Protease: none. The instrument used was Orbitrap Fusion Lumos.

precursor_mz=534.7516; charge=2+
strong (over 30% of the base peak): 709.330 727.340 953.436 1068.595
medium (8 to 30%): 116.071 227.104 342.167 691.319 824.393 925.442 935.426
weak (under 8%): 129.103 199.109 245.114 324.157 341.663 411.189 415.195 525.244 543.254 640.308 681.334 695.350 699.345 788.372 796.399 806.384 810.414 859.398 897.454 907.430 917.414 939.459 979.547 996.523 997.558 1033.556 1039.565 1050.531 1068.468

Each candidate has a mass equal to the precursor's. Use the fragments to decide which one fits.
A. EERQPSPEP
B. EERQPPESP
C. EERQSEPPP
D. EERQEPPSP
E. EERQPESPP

A, i.e. EERQPSPEP. Tally of matched b and y ions: 11 for A, 7 for B, 6 for C, 6 for D and 7 for E.

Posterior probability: 99%
Marked peaks:
b8 953.436
b6 727.340
b6-H2O 709.330
y1 116.071
b8-H2O 935.426
y2-H2O 227.104
a8 925.442
b7 824.393
y3 342.167
b4-H2O 525.244
b7-H2O 806.384
a6 699.345
b4 543.254
y3-H2O 324.157
y7 810.414
b3 415.195
y2 245.114
y8 939.459
b5 640.308
y4-H2O 411.189
a7 796.399